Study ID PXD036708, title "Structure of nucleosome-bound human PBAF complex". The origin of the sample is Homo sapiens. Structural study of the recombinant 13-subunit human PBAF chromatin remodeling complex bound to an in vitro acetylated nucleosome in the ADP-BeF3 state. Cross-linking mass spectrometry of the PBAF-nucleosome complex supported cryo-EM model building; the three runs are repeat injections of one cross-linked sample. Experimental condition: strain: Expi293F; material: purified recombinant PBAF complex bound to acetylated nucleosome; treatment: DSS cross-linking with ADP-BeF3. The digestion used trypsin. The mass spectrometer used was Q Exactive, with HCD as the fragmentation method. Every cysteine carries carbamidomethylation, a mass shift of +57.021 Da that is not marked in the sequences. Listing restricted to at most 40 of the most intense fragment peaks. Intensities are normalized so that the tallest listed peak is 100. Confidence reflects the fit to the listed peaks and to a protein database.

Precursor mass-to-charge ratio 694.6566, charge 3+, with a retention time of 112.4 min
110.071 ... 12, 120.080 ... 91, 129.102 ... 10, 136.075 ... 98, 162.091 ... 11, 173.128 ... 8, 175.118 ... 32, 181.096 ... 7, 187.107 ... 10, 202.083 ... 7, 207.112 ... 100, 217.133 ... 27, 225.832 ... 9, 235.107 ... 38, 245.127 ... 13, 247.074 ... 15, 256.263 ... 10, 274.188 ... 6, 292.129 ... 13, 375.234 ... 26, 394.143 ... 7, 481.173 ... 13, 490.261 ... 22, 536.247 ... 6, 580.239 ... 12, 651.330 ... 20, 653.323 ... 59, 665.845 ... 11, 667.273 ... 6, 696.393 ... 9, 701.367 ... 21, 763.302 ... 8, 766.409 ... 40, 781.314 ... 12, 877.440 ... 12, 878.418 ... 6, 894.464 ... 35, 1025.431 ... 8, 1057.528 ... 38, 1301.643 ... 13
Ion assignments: 175.118 = y1; 274.188 = y2; 375.234 = y3; 490.261 = y4; 653.323 = y5; 766.409 = y6; 894.464 = y7; 1057.528 = y8; 1301.643 = y10; 651.330 = y10++; 235.107 = b2; 481.173 = b4; 580.239 = b5; 667.273 = b6; 781.314 = b7; 1025.431 = b9; 877.440 = y7-NH3; 763.302 = b7-H2O; 207.112 = a2; 187.107 = internal VS; 202.083 = internal SN; 217.133 = internal PF-CO; 245.127 = internal PF; 247.074 = internal MD; 292.129 = internal YQ; 394.143 = internal FMD; 536.247 = internal PFYQ; 120.080 = immonium F; 136.075 = immonium Y
Assignment: SFMDVSNPFYQLYDTVR, 99%
Elemental formula: C95H136N22O29S | Mass error: -4.1 ppm | Intensity explained: 87% | Organism: Homo sapiens | Neutral mass: 2080.948 Da